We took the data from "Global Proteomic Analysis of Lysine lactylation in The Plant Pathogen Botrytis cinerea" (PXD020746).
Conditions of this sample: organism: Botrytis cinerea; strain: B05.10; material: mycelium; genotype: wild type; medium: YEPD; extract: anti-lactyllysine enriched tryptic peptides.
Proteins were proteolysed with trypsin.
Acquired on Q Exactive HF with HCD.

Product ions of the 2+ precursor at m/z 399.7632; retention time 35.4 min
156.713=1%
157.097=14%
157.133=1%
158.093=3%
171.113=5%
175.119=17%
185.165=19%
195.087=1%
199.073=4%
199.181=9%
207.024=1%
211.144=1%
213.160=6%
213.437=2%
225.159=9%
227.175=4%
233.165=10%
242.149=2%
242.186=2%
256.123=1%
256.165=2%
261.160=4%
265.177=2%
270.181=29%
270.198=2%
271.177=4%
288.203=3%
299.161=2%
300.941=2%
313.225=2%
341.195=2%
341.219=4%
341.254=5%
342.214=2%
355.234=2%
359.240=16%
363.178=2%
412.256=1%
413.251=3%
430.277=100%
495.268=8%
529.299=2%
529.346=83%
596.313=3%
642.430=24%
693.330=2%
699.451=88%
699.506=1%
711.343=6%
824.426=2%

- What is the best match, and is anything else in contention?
  VGLVAALR - high

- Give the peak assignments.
  - 157.097: b2
- 158.093: y1-17
- 171.113: internal GL
- 175.119: y1
- 185.165: internal LV-28
- 213.160: internal LV
- 242.149: internal VAA
- 242.186: a3
- 256.165: internal AAL
- 265.177: y5^2
- 270.181: b3
- 271.177: y2-17
- 288.203: y2
- 341.219: internal GLVA
- 342.214: y3-17
- 355.234: internal LVAA
- 359.240: y3
- 413.251: y4-17
- 430.277: y4
- 529.346: y5
- 642.430: y6
- 699.451: y7

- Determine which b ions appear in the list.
  b2 and b3.